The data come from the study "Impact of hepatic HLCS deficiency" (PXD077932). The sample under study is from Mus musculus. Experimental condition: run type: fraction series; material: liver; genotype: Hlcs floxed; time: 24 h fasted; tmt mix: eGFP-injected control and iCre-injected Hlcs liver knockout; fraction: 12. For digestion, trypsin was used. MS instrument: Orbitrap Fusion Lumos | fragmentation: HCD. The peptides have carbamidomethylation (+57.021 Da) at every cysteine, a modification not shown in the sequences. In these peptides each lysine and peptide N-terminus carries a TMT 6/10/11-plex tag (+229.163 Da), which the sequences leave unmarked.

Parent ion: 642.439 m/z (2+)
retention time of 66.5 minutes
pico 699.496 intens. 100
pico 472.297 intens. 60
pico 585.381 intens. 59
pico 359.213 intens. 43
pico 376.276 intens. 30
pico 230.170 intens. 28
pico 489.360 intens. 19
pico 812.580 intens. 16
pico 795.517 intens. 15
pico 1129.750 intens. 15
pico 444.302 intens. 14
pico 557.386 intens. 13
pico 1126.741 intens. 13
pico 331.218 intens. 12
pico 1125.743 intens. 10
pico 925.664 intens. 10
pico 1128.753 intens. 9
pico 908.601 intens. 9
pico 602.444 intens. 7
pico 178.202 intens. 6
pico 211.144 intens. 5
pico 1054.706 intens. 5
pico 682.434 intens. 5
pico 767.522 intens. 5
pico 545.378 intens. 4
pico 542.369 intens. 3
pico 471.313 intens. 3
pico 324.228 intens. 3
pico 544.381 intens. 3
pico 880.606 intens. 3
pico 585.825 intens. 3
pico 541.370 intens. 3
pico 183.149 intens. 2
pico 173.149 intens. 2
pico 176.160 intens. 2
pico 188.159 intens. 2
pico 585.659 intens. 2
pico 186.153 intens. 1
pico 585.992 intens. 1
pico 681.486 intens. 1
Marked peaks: 376.276 y1+ | 489.360 y2+ | 602.444 y3+ | 699.496 y4+ | 812.580 y5+ | 925.664 y6+ | 359.213 b1+ | 472.297 b2+ | 585.381 b3+ | 682.434 b4+ | 795.517 b5+ | 908.601 b6+ | 681.486 y4-H2O+ | 331.218 a1+ | 444.302 a2+ | 557.386 a3+ | 767.522 a5+ | 880.606 a6+ | 183.149 int(LP-CO) | 211.144 int(LP) | 324.228 int(LLP) | 230.170 whole tag
Possible identities:
- ELLPLIK (confidence 0.85)
Matched intensity: 84%
Bonds covered: 6 of 6
Measured neutral mass: 1282.863 Da